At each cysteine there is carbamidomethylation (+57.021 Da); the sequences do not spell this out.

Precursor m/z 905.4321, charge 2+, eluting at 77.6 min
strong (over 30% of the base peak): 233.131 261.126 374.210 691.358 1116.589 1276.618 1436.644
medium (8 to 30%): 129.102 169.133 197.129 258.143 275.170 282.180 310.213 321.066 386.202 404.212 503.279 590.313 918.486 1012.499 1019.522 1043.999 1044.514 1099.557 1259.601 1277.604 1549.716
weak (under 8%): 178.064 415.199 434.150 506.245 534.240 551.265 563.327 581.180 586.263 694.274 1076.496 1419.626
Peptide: M(+15.99)LICCPTNITSVEQK (firm)
Calculated mass: 1808.8471 Da
Bonds covered: 10 of 14
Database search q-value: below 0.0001
Source protein: Cell shape-determining protein MreB (mreB, A0ABN3ZDS0)
Protein positions: 98-112
Protein's organism: Bacillus atrophaeus
Precursor neutral mass: 1808.850 Da
Annotated peaks:
1116.589: y10
374.210: b3
261.126: b2
1436.644: y12
233.131: a2
1276.618: y11
691.358: y6
590.313: y5
404.212: y3
386.202: y3-H2O
310.213: b3-CH4SO
503.279: y4
1549.716: y13
258.143: y2-NH3
918.486: y8
197.129: b2-CH4SO
275.170: y2
1099.557: y10-NH3
321.066: int(CC)
129.102: y1-H2O
1259.601: y11-NH3
534.240: b4
694.274: b5
1419.626: y12-NH3
434.150: int(ICC)
506.245: a4

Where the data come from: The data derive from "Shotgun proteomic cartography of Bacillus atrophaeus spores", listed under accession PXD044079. Origin (species): Bacillus atrophaeus ATCC 9372. Recorded for this sample: strain: ATCC 9372; material: spores; extract: SDS-PAGE single band, trypsin digest. For digestion, trypsin was used. The data come from Q Exactive HF.